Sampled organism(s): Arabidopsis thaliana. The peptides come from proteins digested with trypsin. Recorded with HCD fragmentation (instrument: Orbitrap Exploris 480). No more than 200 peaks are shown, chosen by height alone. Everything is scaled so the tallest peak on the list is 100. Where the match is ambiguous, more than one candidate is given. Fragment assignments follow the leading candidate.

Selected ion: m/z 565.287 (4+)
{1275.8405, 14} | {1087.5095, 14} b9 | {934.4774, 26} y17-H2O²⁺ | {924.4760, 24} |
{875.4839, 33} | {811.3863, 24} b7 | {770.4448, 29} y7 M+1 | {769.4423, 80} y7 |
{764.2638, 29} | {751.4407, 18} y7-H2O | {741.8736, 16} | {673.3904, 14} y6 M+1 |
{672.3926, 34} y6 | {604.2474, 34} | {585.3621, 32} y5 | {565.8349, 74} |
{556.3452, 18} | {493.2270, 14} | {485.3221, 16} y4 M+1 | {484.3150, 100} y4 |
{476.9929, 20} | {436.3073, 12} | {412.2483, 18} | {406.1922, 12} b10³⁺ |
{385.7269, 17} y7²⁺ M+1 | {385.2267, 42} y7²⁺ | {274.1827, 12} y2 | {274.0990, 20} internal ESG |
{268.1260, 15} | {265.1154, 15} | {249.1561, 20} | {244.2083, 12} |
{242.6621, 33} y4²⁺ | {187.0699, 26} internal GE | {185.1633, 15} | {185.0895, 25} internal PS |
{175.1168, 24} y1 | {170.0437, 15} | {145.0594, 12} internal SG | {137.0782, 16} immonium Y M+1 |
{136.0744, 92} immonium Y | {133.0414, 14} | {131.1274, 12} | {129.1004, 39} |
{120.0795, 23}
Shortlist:
1. DKEHSTIIYESGEPSTPLVR | 90%
Source protein: WD repeat-containing protein LWD2 (LWD2, Q38960)
Location: 208-227
Protein's organism: Arabidopsis thaliana
Neutral mass: 2257.119 Da
Order not shown by the fragments: D1-I7, I8-Y9, S11-E13, P17-L18